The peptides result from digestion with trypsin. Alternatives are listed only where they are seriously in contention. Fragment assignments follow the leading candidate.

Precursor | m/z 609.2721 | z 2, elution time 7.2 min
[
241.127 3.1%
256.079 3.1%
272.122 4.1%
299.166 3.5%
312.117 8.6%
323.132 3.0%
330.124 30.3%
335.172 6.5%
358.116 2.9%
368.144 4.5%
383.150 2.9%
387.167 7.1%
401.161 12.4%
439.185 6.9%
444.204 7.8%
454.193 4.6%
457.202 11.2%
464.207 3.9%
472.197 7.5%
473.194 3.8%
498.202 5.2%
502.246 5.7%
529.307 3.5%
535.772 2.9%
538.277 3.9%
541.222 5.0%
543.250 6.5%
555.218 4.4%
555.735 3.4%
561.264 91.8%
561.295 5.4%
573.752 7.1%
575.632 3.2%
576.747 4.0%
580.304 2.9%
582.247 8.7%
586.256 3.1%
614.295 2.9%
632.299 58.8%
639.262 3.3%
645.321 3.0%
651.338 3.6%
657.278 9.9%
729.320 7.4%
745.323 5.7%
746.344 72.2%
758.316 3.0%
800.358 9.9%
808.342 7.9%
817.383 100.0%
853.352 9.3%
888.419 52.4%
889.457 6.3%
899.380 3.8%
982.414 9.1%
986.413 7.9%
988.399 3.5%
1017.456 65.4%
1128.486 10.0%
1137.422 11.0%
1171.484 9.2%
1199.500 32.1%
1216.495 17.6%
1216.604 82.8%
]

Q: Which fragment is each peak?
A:
335.172: y3
464.207: y4
561.264: y5
632.299: y6
746.344: y7
817.383: y8
888.419: y9
1017.456: y10
573.752: y11^2
330.124: b3
401.161: b4
472.197: b5
657.278: b7
543.250: y5-H2O
614.295: y6-H2O
729.320: y7-NH3
800.358: y8-NH3
1128.486: y11-H2O
312.117: b3-H2O
383.150: b4-H2O
454.193: b5-H2O
639.262: b7-H2O
444.204: a5
272.122: int EAA

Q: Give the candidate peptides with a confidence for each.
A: AEEAANAPEGMK (0.99)

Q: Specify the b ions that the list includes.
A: b3, b4, b5 and b7.